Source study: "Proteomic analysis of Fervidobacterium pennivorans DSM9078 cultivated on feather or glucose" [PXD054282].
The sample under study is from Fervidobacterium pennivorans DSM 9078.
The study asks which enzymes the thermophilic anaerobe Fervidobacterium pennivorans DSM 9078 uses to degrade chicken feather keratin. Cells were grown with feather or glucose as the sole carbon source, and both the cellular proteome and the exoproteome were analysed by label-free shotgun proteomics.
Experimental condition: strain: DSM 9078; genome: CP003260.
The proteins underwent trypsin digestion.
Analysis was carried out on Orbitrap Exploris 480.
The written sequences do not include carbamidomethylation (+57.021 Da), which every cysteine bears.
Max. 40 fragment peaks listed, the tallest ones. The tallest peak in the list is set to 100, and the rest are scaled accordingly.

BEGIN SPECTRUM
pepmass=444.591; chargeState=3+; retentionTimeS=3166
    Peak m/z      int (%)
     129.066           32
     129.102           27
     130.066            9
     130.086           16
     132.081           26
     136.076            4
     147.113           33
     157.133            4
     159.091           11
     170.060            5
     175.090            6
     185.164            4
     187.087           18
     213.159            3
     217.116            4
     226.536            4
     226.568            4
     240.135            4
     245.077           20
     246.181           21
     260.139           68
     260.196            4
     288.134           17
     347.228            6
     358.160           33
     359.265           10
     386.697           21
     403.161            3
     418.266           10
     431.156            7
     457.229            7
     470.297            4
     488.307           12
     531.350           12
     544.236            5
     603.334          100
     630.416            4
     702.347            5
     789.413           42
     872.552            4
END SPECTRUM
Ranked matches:
* MAEKELVLASLK - 0.99
Monoisotopic mass: 1330.7530 Da | Protein match: Anti-sigma factor antagonist (Ferpe_1887, H9UEJ3) | Protein positions: 73-84 | Species: Fervidobacterium pennivorans | Measured neutral mass: 1330.751 Da
Labelled peaks: 147.113 y1; 129.102 y1-H2O; 130.086 y1-NH3; 531.350 y5; 418.266 y4; 347.228 y3; 175.090 a2; 702.347 b6; 260.196 y2; 872.552 y8; 630.416 y6